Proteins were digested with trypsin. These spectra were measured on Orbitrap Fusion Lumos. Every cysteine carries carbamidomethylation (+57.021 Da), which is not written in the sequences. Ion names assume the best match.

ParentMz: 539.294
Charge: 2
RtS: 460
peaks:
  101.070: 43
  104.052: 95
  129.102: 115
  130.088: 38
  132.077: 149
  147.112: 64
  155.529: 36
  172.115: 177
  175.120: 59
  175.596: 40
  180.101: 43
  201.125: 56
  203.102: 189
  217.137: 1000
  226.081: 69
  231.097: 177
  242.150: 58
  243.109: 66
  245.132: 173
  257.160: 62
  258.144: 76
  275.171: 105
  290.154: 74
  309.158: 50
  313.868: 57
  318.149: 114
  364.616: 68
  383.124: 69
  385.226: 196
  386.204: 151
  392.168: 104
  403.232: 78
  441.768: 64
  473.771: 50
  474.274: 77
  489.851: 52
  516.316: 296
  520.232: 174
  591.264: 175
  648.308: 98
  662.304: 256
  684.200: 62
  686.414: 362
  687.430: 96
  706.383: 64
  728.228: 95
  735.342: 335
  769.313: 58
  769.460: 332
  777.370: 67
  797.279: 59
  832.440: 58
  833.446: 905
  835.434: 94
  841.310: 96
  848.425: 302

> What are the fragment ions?
  101.07 immonium Q
  104.05 immonium M
  129.10 y1-H2O
  130.09 y1-NH3
  147.11 y1
  217.14 a2
  242.15 internal IQ
  245.13 b2
  257.16 y2-H2O
  258.14 y2-NH3
  275.17 y2
  318.15 internal IM(ox)G
  386.20 y3-NH3
  392.17 b3
  403.23 y3
  473.77 y8 2+
  516.32 y4
  686.41 y6
  769.46 y7-CH4SO
  833.45 y7

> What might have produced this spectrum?
* MIM(ox)GIIQQK (0.99)

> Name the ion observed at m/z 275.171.
For m/z 275.171, the assignment is y2: the last 2 residues (QK), charge 1+.

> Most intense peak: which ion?
Ion a2 is the peak at m/z 217.137: the first 2 residues (MI), charge 1+, minus CO.